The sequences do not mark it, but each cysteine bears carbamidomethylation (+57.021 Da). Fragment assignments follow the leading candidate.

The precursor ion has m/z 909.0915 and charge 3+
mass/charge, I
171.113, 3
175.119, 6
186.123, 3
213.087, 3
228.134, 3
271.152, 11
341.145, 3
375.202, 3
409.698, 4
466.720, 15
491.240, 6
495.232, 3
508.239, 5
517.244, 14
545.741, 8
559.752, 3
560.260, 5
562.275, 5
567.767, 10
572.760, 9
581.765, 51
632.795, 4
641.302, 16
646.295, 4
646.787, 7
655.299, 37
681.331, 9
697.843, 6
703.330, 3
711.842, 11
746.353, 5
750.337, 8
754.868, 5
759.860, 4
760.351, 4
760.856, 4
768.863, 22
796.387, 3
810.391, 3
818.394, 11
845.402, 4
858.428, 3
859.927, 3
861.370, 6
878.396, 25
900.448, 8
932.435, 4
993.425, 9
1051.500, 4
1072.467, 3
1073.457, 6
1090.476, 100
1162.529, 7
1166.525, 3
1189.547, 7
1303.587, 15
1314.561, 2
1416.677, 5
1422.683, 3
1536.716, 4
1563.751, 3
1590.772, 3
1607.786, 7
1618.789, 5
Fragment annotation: {"175.119": "y1+", "491.240": "y4+", "562.275": "y5+", "750.337": "y7+", "878.396": "y8+", "993.425": "y9+", "1090.476": "y10+", "545.741": "y10++", "1189.547": "y11+", "1303.587": "y12+", "1416.677": "y13+", "1563.751": "y14+", "271.152": "b2+", "681.331": "b6+", "818.394": "b7+", "409.698": "b7++", "932.435": "b8+", "466.720": "b8++", "517.244": "b9++", "1162.529": "b10+", "581.765": "b10++", "655.299": "b11++", "1422.683": "b12+", "711.842": "b12++", "1536.716": "b13+", "768.863": "b13++", "861.370": "y8-NH3+", "1072.467": "y10-H2O+", "1073.457": "y10-NH3+", "508.239": "b9-H2O++", "572.760": "b10-H2O++", "646.295": "b11-H2O++", "646.787": "b11-NH3++", "703.330": "b12-NH3++", "759.860": "b13-H2O++", "760.351": "b13-NH3++", "213.087": "int(PD)", "228.134": "int(LN)", "341.145": "int(PDQ)", "375.202": "int(FLN)", "760.856": "b13-NH3++ isotope"}
Best hit: (carb)-ARPPSEHNTEFLNVPDQGMAGMQR
Reliability: 99%
PTMs: carbamylation on the N-terminus
Elemental formula: C113H177N37O38S2
Theoretical neutral mass: 2724.2497 Da
Mass error: +1.1 ppm
Share of listed intensity explained: 81%
Source protein: Unconventional myosin-If (MYO1F, O00160)
Protein positions: 997-1020
Precursor neutral mass: 2724.253 Da

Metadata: Origin (species): Homo sapiens. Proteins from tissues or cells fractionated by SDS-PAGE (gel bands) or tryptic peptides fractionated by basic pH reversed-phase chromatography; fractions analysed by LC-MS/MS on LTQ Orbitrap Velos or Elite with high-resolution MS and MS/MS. Digestion enzyme: trypsin. Method used for fragmentation: HCD.